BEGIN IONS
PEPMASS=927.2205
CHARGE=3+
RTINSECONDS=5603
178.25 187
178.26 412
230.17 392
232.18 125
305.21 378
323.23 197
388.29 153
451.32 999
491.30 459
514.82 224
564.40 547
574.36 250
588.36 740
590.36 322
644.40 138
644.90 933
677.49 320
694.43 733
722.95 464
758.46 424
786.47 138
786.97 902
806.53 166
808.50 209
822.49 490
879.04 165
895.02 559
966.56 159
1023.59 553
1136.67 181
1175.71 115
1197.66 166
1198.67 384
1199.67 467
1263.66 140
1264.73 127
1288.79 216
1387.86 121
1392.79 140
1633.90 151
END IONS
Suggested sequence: [TMTpro]-QK[TMTpro]YFLVGAGAIGC[Carbamidomethyl]ELLK[TMTpro] [99%]
Molecular formula: C110[13C]21H214N24[15N]6O32S
Monoisotopic mass: 2778.6288 Da
Intensity explained: 65%
Bonds covered: 14 of 16
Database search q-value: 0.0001
Measured neutral mass: 2778.640 Da
Residues whose order the peaks leave open: Q1-Y3
Interpreted peaks: y1 (451.32) | y2 (564.40) | y3 (677.49) | y4 (806.53) | y5 (966.56) | y6 (1023.59) | y7 (1136.67) | y9 (1264.73) | y11 (1392.79) | b3++ (514.82) | b4 (1175.71) | b4++ (588.36) | b5 (1288.79) | b5++ (644.90) | b6 (1387.86) | b6++ (694.43) | b7++ (722.95) | b8++ (758.46) | b9++ (786.97) | b10++ (822.49) | b11++ (879.04) | intact tag (305.21)

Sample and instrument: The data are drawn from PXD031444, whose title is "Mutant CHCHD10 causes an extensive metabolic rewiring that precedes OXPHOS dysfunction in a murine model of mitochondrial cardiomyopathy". Taxon: Mus musculus. Sample conditions: material: heart. Digestion enzyme: trypsin. Spectra were acquired by HCD fragmentation; the instrument was Orbitrap Fusion Lumos.